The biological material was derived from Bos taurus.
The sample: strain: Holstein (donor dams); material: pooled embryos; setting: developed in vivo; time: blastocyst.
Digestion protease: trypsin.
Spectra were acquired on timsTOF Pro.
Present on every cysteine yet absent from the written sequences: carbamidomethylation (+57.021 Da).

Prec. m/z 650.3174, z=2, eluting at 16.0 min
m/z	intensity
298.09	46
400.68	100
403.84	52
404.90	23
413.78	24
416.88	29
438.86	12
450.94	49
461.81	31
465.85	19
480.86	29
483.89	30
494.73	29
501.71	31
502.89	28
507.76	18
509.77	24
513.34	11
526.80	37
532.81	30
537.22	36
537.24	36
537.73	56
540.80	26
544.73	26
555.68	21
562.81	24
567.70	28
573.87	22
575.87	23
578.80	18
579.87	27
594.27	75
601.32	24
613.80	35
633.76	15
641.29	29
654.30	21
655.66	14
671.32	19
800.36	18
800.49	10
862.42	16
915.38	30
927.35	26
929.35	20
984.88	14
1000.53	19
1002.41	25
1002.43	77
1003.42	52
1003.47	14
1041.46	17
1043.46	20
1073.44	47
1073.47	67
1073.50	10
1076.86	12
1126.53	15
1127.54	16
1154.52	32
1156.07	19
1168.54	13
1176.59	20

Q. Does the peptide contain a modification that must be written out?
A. None.

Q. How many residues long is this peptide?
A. Length: 11 residues.

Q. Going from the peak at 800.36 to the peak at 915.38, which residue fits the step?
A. The gap amounts to 115.02; the matching residue is aspartate (D) at residue mass 115.03.

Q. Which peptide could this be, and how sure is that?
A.
- LLASDEHCNLK (confidence 99%)

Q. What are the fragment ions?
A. y5 at 671.32; y6 at 800.36; y6(2+) at 400.68; y7 at 915.38; y8 at 1002.43; y8(2+) at 501.71; y9 at 1073.47; y9(2+) at 537.24; y5-NH3 at 654.30; y10-H2O at 1168.54

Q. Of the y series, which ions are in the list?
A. y5, y6, y7, y8 and y9.